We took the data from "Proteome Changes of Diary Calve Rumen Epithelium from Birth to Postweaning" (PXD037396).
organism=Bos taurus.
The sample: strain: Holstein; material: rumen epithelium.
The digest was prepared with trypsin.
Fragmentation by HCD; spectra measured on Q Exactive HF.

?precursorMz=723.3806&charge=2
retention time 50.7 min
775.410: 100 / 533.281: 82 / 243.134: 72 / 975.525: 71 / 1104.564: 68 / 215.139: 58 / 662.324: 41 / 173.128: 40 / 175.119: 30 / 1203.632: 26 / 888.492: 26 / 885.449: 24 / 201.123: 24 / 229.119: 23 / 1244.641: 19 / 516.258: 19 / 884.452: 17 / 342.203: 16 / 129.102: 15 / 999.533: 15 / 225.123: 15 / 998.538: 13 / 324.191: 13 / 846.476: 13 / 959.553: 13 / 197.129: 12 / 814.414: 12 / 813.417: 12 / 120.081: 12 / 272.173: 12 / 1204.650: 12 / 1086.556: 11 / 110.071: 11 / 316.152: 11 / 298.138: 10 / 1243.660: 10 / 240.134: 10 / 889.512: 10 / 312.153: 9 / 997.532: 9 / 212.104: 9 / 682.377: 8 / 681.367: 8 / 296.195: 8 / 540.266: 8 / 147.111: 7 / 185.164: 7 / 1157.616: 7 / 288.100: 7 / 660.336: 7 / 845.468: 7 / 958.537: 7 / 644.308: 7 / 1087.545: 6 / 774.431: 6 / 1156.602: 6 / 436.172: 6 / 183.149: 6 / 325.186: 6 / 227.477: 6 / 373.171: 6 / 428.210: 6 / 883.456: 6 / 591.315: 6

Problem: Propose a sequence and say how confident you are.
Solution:
#1 ELVESILEPNFR | 99%

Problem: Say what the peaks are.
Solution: 120.08 -> immonium F, 173.13 -> int SI-CO, 175.12 -> y1, 201.12 -> int SI, 212.10 -> int PN, 215.14 -> a2, 225.12 -> b2-H2O, 229.12 -> int VE, 243.13 -> b2, 298.14 -> int VES-H2O, 316.15 -> int VES, 324.19 -> b3-H2O, 342.20 -> b3, 516.26 -> y4-NH3, 533.28 -> y4, 540.27 -> b5-H2O, 644.31 -> y5-H2O, 662.32 -> y5, 775.41 -> y6, 888.49 -> y7, 975.53 -> y8, 1086.56 -> y9-H2O, 1087.55 -> y9-NH3, 1104.56 -> y9, 1203.63 -> y10

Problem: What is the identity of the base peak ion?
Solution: m/z 775.410 is identified as y6, representing the last 6 residues (LEPNFR), charge 1+.